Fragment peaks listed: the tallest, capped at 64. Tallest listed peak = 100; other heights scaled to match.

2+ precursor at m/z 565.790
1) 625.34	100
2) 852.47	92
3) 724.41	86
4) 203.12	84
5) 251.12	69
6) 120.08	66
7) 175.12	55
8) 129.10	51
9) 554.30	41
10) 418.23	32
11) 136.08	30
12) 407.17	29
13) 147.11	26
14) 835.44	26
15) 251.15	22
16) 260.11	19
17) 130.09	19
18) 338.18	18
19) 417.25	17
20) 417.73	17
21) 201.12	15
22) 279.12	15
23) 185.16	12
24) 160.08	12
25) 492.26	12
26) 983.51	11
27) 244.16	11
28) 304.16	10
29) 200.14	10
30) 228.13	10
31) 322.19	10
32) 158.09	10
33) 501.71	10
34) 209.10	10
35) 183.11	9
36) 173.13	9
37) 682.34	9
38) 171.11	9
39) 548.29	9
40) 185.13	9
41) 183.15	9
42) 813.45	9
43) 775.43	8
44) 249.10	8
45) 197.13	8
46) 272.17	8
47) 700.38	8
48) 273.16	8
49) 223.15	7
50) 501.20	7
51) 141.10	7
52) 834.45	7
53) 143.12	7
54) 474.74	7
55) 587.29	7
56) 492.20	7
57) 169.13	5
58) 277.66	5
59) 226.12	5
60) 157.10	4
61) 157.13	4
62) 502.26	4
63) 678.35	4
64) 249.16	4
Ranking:
- FMQVAHLER | 0.99
Chemical formula: C50H79N15O13S | Share of listed intensity explained: 63% | Bonds covered: 8 of 8 | Protein's organism: Homo sapiens | Precursor neutral mass: 1129.565 Da | Residues the ladder does not order: none
Peak annotations:
175.12 → y1
304.16 → y2
417.25 → y3
554.30 → y4
277.66 → y4++
625.34 → y5
724.41 → y6
852.47 → y7
983.51 → y8
492.26 → y8++
279.12 → b2
407.17 → b3
158.09 → y1-NH3
834.45 → y7-H2O
835.44 → y7-NH3
417.73 → y7-H2O++
418.23 → y7-NH3++
251.12 → a2
143.12 → internal VA-CO
171.11 → internal VA
200.14 → internal QV-CO
209.10 → internal AH
223.15 → internal HL-CO
228.13 → internal QV
251.15 → internal HL
260.11 → internal MQ
322.19 → internal AHL
120.08 → imm. F

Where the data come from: Organism of origin: Homo sapiens. Sample conditions: run type: fraction series; strain: HEK293; material: cells; dose: 250 µg peptide; fraction: 06. The peptide ions were fragmented by HCD.